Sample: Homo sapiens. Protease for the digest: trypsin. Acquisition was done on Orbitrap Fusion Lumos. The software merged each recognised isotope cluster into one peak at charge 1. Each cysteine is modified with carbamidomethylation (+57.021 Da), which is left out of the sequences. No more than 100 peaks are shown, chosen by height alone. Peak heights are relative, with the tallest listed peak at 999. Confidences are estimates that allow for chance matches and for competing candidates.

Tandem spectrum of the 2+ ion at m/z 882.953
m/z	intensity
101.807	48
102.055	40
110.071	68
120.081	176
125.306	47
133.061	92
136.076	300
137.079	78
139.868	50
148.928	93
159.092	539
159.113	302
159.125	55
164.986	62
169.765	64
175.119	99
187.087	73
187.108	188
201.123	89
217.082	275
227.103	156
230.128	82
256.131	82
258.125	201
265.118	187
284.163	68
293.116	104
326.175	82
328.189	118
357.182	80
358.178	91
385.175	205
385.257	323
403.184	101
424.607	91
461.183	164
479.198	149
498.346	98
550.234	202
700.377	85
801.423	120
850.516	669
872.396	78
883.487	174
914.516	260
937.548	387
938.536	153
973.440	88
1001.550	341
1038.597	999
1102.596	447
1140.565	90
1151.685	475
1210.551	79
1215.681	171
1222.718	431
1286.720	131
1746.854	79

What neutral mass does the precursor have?
A neutral mass of 1763.891 Da follows from (m/z − 1.00728) × 2.

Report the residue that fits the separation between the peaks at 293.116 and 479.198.
A difference of 186.082 is observed; it matches tryptophan (W), residue mass 186.079.

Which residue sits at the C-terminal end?
Arginine [R].

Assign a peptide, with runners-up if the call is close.
#1 EYWALTSPM(+15.99)TALPLR	99%

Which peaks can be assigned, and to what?
a1 102.06, imm Y 136.08, imm Y M+1 137.08, imm W 159.09, y1 175.12, a2 265.12, b2 293.12, y3 385.26, b3-18 461.18, b3 479.20, y4 498.35, b4 550.23, y8-64 850.52, y8 914.52, y9-64 937.55, y9 1001.55, y10-64 1038.60, y10 1102.60, y11-64 1151.69, y11 1215.68, y12-64 1222.72, y12 1286.72

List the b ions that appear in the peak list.
b2, b3 and b4.

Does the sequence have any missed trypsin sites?
No.

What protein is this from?
Zinc finger protein RFP (TRIM27, P14373), residues 416 to 430.